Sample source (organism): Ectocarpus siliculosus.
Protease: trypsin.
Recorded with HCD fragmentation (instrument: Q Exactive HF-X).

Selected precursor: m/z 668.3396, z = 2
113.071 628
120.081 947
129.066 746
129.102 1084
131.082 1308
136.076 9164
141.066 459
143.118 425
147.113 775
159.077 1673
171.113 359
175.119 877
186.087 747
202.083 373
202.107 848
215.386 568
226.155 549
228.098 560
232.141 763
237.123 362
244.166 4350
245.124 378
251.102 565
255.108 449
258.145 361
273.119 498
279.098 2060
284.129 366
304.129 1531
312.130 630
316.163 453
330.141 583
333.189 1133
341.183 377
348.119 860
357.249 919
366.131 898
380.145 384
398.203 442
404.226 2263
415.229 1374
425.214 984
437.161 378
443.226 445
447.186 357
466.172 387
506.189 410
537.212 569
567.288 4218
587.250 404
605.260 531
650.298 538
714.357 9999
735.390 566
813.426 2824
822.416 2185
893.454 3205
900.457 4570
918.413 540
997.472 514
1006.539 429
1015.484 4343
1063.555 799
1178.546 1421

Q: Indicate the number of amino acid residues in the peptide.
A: 14 residues.

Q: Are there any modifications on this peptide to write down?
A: Yes; carbamidomethylation on C9.

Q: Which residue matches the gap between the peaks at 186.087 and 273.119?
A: The step is 87.032; serine (S) has residue mass 87.032 and matches it.

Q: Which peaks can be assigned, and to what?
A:
y2 244.166
y11-NH3^2 567.288
y8 893.454
y7 822.416
a6 415.229
y1-H2O 129.102
b6-H2O 425.214
imm. F 120.081
y3 357.249
y10 1063.555
y1 147.113
b3 186.087
b2 129.066
b5-H2O 312.130
b5 330.141
y6 735.390
y2-H2O 226.155
b4 273.119
b4-H2O 255.108
b6 443.226
y9 1006.539
internal-SC[+57.0215]AF 466.172
a4 245.124
internal-GGS 202.083
internal-SGL 258.145

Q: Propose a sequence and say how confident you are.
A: AGGSGLASC[+57.0215]AFLPK
Confidence: 0.99
Probable second peptide in the scan: GTYDSVFYATGR (2+), giving b2 159.077, y1 175.119, y2 232.141, y3 333.189, y4 404.226, y6 714.357, y7 813.426, y8 900.457, y9 1015.484, y10 1178.546